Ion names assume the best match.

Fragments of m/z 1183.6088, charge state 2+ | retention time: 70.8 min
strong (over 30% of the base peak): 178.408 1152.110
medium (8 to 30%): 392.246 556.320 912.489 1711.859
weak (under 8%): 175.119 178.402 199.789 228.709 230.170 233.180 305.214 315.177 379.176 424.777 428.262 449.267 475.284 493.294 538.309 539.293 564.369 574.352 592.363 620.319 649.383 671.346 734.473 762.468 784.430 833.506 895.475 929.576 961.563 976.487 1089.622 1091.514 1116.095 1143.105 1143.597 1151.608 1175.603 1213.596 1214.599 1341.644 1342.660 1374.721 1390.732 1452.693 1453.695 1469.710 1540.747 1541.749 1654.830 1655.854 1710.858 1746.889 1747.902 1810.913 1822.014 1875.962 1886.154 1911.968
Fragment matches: y1 (175.119), y3 (379.176), y5 (620.319), y8 (976.487), y9 (1091.514), b1 (392.246), b2 (493.294), b3 (592.363), b4 (649.383), b5 (762.468), b6 (833.506), b7 (961.563), b8 (1089.622), b10 (1390.732), b13 (1746.889), y3-CH4SO (315.177), y4-CH4SO (428.262), y5-CH4SO (556.320), y6-CH4SO (671.346), y7-CH4SO (784.430), y8-CH4SO (912.489), y10-CH4SO (1213.596), y12-CH4SO (1469.710), y13-CH4SO (1540.747), y15-CH4SO (1710.858), b2-H2O (475.284), b3-H2O (574.352), a3 (564.369), a5 (734.473), precursor-CH4SO²⁺ (1151.608), intact tag (305.214), y10-CH4SO+i (1214.599), y13-CH4SO+i (1541.749), y15-CH4SO+i (1711.859), b13+i (1747.902)
Ranking: {"[TMTpro]-STVGLAQQWDQLDQLGM[Oxidation]R": "high, 99%"}
Modified residues: a TMTpro tag on the N-terminus and oxidation on M17 | Calculated mass: 2365.2021 Da | Matched intensity: 42% | Protein: Spectrin alpha chain, non-erythrocytic 1 (SPTAN1, Q13813) | Position in protein: 2286-2303 | Residues whose order the peaks leave open: Q11-D13, Q14-L15, G16-M17

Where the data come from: The sample was prepared from Homo sapiens. Enzyme used for proteolysis: trypsin. These are HCD spectra acquired on Orbitrap Fusion Lumos.